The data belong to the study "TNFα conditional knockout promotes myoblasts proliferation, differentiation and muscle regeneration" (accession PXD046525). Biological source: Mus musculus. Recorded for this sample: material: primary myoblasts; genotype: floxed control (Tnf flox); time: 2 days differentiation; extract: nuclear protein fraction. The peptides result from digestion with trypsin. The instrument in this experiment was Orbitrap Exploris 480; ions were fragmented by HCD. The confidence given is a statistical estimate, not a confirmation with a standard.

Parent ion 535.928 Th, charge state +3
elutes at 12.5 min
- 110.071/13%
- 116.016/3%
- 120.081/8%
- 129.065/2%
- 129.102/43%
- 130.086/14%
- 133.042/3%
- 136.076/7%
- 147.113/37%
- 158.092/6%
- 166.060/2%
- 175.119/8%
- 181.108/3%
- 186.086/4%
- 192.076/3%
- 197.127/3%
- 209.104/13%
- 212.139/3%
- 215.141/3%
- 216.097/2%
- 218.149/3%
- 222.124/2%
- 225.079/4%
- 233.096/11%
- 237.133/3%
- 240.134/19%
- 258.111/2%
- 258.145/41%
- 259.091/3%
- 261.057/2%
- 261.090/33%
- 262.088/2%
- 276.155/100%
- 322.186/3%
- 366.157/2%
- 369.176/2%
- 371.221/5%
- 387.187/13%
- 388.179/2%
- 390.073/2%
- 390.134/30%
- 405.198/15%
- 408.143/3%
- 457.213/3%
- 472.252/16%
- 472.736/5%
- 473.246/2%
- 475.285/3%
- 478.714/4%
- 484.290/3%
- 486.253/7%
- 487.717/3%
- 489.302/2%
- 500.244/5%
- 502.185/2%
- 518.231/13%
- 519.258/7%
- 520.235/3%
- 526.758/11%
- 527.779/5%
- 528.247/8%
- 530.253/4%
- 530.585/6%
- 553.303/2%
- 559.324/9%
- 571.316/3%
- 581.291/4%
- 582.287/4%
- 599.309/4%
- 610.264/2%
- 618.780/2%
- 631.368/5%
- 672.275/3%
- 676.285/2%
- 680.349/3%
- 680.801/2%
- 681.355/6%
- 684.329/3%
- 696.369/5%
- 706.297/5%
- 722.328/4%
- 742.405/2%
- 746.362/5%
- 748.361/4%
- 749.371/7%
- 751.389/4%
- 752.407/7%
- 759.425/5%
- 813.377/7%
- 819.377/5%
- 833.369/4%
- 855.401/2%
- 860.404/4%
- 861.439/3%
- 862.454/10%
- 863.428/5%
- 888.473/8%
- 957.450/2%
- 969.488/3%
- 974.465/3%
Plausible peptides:
1) KEITC[+57.0215]NNFDHTVK (prob. 99%)
Mods: carbamidomethylation on C5 | Chemical formula: C68H108N20O23S | Calculated mass: 1604.7617 Da | Share of listed intensity explained: 29% | Residues the ladder does not order: K1-E2, I3-C5, H10-T11
Explained peaks: [(147.113, "y1"), (484.290, "y4"), (599.309, "y5"), (974.465, "y8"), (258.145, "b2"), (746.362, "b6"), (860.404, "b7"), (680.801, "b11^2"), (129.102, "y1-H2O"), (130.086, "y1-NH3"), (582.287, "y5-NH3"), (957.450, "y8-NH3"), (240.134, "b2-H2O"), (672.275, "b11-NH3^2"), (530.253, "precursor-NH3^3"), (110.071, "imm H"), (120.081, "imm F"), (133.042, "imm C(cam)"), (530.585, "precursor-NH3^3 iso1")]